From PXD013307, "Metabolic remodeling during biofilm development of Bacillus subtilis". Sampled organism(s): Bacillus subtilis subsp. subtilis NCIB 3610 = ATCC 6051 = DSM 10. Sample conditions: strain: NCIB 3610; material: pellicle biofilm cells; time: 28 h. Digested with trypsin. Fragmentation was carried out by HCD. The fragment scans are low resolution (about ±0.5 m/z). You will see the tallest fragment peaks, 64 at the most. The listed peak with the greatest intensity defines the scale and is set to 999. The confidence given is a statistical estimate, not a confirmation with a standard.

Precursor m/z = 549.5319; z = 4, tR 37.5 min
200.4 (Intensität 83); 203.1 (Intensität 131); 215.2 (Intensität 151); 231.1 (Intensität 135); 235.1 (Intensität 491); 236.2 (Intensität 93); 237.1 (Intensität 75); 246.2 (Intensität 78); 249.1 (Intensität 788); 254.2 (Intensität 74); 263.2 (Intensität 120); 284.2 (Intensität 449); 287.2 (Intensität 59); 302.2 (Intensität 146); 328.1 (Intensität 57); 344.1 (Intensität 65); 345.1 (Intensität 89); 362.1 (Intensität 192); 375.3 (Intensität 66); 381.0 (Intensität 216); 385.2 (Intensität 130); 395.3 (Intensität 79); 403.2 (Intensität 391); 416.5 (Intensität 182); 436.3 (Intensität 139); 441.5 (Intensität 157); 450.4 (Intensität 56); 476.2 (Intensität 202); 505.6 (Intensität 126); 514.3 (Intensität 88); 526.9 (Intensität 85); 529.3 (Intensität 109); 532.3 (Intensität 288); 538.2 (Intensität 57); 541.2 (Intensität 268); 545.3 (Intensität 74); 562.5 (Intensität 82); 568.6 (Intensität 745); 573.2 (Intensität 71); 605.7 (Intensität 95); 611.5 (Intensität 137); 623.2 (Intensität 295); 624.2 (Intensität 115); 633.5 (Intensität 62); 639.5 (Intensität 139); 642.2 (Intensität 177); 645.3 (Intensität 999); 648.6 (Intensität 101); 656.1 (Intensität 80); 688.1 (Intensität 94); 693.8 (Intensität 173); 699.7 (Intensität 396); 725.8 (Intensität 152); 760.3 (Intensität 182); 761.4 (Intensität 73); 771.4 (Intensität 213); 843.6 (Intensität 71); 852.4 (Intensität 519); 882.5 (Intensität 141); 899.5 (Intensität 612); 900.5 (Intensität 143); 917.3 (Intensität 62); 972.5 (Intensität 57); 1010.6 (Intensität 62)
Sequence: VYTEPRPPYGFQHFTVTR, secure, 99%
Formula: C103H147N27O27; Calculated mass: 2194.0960 Da; Matched intensity: 38%; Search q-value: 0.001; Species: Bacillus subtilis; Measured neutral mass: 2194.098 Da
Marked peaks: 235.1 (a2); 263.2 (b2); 375.3 (y3); 476.2 (y4); 545.3 (precursor-H2O^4+); 568.6 (y14^3+); 611.5 (y15^3+); 623.2 (y5); 624.2 (y5 isotope); 645.3 (b11-H2O^2+ or y16^3+); 699.7 (y17^3+); 725.8 (y12^2+); 760.3 (y6); 761.4 (y6 isotope); 852.4 (y14^2+)